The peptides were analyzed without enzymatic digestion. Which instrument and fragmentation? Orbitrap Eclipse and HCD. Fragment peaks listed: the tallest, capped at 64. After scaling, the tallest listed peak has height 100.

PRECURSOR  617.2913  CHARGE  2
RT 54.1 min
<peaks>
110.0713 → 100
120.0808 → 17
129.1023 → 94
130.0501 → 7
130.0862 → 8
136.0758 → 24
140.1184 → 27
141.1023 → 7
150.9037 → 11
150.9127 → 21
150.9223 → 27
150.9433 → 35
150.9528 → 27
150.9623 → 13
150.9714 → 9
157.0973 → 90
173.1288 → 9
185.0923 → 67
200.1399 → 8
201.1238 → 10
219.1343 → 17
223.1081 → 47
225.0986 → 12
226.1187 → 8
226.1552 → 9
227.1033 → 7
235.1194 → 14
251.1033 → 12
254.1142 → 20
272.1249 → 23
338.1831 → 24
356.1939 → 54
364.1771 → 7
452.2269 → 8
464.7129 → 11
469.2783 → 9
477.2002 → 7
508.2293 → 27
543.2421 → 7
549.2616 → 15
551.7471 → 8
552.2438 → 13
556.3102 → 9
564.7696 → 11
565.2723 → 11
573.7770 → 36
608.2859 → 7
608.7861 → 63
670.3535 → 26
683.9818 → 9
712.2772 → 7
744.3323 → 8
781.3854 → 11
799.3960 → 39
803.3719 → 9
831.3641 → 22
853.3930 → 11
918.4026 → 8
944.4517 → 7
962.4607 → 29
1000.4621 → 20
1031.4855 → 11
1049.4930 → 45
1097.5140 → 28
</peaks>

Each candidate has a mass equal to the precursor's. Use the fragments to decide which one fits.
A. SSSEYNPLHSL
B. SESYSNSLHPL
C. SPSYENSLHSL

C; SPSYENSLHSL. Compare the matched b and y ions: 6 for A, 2 for B and 13 for C.

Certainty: high
Peak identities: {"y2": 219.1343, "y3": 356.1939, "y4": 469.2783, "y5": 556.3102, "y6": 670.3535, "y7": 799.3960, "y8": 962.4607, "y9": 1049.4930, "y10^2": 573.7770, "b2": 185.0923, "b3": 272.1249, "b9^2": 508.2293, "b10^2": 551.7471, "y2-H2O": 201.1238, "y3-H2O": 338.1831, "y7-H2O": 781.3854, "y8-H2O": 944.4517, "y9-H2O": 1031.4855, "y10-H2O^2": 564.7696, "b3-H2O": 254.1142, "a2": 157.0973, "p-H2O^2": 608.2859, "int(SY-CO)": 223.1081, "int(HS)": 225.0986, "int(SY)": 251.1033, "int(NSLH)": 452.2269, "int(PSYE)": 477.2002, "H immonium": 110.0713, "Y immonium": 136.0758, "y10-H2O^2 M+1": 565.2723}